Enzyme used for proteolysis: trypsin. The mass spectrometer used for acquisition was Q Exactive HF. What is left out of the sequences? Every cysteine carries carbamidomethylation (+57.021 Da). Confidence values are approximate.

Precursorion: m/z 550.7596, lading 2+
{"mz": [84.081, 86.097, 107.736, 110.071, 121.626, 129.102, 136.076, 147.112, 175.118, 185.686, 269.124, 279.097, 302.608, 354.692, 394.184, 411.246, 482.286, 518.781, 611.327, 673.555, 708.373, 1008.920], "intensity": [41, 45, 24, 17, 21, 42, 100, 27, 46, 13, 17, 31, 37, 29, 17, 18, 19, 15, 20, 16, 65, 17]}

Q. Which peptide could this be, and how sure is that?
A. YDNPEAVHR
Confidence in the match: secure, 99%
Other candidates: none

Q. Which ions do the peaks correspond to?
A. imm Y (136.08); y6 (708.37); y1 (175.12); b2 (279.10); y6^2+ (354.69); y5 (611.33); y4 (482.29); y3 (411.25); imm H (110.07)